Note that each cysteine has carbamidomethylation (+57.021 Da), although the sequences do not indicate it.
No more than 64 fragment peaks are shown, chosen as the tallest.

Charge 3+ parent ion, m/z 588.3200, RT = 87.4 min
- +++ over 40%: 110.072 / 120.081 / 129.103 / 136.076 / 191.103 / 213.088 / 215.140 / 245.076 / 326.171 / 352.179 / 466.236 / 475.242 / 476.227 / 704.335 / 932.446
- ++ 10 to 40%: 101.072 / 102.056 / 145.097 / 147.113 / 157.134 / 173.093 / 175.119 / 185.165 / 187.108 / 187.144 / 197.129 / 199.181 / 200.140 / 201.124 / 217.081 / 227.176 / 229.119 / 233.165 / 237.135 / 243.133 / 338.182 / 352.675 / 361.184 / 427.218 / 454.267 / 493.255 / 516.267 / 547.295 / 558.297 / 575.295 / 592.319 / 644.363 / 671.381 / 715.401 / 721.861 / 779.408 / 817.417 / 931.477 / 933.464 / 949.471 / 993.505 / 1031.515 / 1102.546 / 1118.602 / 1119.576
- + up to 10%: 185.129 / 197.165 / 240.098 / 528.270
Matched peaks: a1 at 101.072, imm E at 102.056, imm H at 110.072, y2-H2O at 173.093, internal-LT-CO at 187.144, y2 at 191.103, internal-LT-H2O at 197.129, internal-AK at 200.140, internal-VE-CO at 201.124, internal-PD at 213.088, internal-LT at 215.140, internal-VE at 229.119, internal-VH at 237.135, b2-NH3 at 240.098, internal-EL at 243.133, internal-PDL at 326.171, b3-H2O at 338.182, b6-H2O 2+ at 352.179, b6-NH3 2+ at 352.675, b6 2+ at 361.184, internal-PDLT at 427.218, internal-KPDL at 454.267, b8-H2O 2+ at 466.236, b8 2+ at 475.242, b4-NH3 at 476.227, b4 at 493.255, y5 at 516.267, b5-NH3 at 575.295, b5 at 592.319, y6 at 644.363, b6-NH3 at 704.335, y7 at 715.401, b13-NH3 2+ at 721.861, b7-NH3 at 817.417, b8-H2O at 931.477, b8-NH3 at 932.446, b8 at 949.471, b9-NH3 at 1031.515, b10-NH3 at 1102.546, b10 at 1119.576
Top hit: QQVHVELDVAKPDLTA
Confidence in the match: fairly high, 90%
Not ruled out: -
Modifications: none
Calculated mass: 1761.9261 Da
Error: +6.8 ppm
Backbone bonds with an ion: 8 of 15
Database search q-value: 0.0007
Measured neutral mass: 1761.938 Da
Termini: one end was not made by the enzyme
Order not shown by the fragments: Q1-H4, L7-D8, P12-L14, T15-A16

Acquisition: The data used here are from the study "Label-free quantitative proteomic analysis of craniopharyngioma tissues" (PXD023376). The sample derives from Homo sapiens. Frozen tumor tissue digested with trypsin; label-free nanoLC-MS/MS on Ultimate 3000 RSLC with EASY-Spray C18 50 cm column coupled to Q Exactive Plus, data-dependent top-15 HCD acquisition. The sample: material: tumor tissue; clinical group: adamantinomatous craniopharyngioma. The protease used was trypsin. Instrument: Q Exactive Plus, HCD.